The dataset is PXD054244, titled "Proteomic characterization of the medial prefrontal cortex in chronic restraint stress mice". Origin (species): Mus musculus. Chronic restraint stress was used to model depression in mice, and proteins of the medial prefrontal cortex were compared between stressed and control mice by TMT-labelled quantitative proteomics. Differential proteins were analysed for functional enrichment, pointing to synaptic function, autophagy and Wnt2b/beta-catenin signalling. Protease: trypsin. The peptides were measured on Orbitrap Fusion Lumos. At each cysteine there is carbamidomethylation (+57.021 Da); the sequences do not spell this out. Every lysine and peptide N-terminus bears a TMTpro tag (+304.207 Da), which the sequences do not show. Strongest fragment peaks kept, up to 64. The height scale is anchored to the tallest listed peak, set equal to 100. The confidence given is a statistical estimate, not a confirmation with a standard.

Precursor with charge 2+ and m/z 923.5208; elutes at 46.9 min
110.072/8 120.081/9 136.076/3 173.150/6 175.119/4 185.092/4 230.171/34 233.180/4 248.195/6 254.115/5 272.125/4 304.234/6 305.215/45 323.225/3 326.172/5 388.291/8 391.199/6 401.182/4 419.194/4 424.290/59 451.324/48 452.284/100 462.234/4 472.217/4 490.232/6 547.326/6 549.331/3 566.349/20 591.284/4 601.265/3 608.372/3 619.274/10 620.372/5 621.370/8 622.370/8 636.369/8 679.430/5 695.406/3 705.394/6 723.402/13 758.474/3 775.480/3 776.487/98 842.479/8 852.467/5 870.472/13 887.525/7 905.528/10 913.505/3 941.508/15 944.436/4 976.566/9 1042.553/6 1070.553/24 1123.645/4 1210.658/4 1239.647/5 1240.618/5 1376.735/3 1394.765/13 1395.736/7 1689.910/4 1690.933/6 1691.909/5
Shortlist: {"FPSSFAEPLDK": "99%"}
Mods: only the fixed ones
Monoisotopic mass: 1845.0169 Da
Mass error: +5.5 ppm
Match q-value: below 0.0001
Taxon: Mus musculus
What each peak is:
120.081	Imm-F
185.092	int(PS)
254.115	int(PSS-H2O)
272.125	int(PSS)
305.215	intact tag
326.172	int(PLD)
419.194	int(PSSF)
424.290	a1
451.324	y1
452.284	b1
490.232	int(PSSFA)
549.331	b2
566.349	y2
608.372	a3
619.274	int(PSSFAE)
636.369	b3
679.430	y3
695.406	a4
705.394	b4-H2O
723.402	b4
758.474	y4-H2O
776.487	y4
842.479	a5
852.467	b5-H2O
870.472	b5
887.525	y5-H2O
905.528	y5
941.508	b6
976.566	y6
1042.553	a7
1070.553	b7
1123.645	y7
1210.658	y8
1376.735	y10-H2O
1394.765	y10